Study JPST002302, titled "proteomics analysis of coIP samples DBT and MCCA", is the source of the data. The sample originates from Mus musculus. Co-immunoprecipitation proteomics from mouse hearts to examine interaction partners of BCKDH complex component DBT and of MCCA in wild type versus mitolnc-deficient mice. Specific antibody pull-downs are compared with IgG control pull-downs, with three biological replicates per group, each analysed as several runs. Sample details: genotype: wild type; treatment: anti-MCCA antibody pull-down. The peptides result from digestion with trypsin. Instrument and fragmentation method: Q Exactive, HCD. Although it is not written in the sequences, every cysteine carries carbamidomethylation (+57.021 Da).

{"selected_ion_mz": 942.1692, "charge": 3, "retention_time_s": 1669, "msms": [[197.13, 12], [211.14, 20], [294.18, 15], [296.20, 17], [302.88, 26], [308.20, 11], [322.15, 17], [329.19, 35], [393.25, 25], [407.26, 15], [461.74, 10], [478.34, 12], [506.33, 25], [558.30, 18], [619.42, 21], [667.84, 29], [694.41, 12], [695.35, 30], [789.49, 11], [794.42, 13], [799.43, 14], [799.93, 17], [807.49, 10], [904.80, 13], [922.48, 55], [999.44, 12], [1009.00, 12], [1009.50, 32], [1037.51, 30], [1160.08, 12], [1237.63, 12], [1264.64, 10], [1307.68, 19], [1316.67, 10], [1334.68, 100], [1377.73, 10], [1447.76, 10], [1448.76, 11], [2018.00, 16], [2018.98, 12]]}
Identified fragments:
- 329.19: y3+ +PGR
- 558.30: y5+ +TQ
- 695.35: y6+ +H
- 794.42: y7+ +V
- 922.48: y9+ +GA
- 461.74: y9++
- 1037.51: y10+ +D
- 1237.63: y12+ +SI
- 1334.68: y13+ +P
- 667.84: y13++
- 1447.76: y14+ +L
- 2018.00: y20+
- 1009.50: y20++
- 1160.08: y23++ +LST
- 1307.68: y26++ +PVV
- 211.14: b2+ +LP
- 308.20: b3+ +P
- 407.26: b4+ +V
- 506.33: b5+ +V
- 619.42: b6+ +L
- 807.49: b8+ +ST
- 1377.73: b14+
- 1316.67: y13-H2O+
- 789.49: b8-H2O+
- 478.34: a5+
- 197.13: PV internal
- 294.18: PPV internal
- 296.20: PVV internal
- 393.25: PPVV internal
- 1448.76: y14+ iso1
Best candidate: LPPVVLSTPQ[+0.9840]GTGELPSIDGAVHTQPGR (high, 85%)
Precursor mass error: +3.2 ppm
Cleavages seen: 15 of 27
Source protein: Titin (Ttn, A2ASS6)
Residues: 3801-3828
Taxon: Mus musculus
Precursor neutral mass: 2823.486 Da